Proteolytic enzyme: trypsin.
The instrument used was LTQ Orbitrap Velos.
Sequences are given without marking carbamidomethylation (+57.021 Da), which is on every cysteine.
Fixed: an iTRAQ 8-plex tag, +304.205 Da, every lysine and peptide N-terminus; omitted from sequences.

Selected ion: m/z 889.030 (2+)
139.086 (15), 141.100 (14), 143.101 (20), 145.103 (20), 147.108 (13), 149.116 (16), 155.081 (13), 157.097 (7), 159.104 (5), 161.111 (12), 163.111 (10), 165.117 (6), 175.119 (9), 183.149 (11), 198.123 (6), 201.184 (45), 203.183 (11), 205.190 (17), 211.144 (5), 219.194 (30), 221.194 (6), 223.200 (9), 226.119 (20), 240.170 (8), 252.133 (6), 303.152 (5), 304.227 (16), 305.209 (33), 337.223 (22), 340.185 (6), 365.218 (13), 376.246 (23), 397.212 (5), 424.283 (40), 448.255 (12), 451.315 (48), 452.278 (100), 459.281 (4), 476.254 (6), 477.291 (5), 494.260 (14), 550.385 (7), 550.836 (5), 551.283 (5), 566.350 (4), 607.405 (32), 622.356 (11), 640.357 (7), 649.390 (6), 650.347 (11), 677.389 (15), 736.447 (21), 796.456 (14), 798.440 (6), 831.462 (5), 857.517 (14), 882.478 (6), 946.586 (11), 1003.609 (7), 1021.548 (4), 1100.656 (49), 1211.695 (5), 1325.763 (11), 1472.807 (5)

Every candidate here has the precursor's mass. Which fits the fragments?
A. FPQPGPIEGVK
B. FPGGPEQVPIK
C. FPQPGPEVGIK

Answer A: FPQPGPIEGVK.

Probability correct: 0.99
Ion assignments:
- 252.133: int(PGP)
- 305.209: intact tag
- 340.185: int(PIE)
- 365.218: int(PGPI)
- 424.283: a1
- 451.315: y1
- 452.278: b1
- 494.260: int(PGPIE)
- 550.385: y2
- 550.836: y8 2+
- 551.283: int(PGPIEG)
- 607.405: y3
- 649.390: a3
- 677.389: b3
- 736.447: y4
- 831.462: b5
- 946.586: y6
- 1003.609: y7
- 1100.656: y8
- 1211.695: y9-NH3
- 1325.763: y10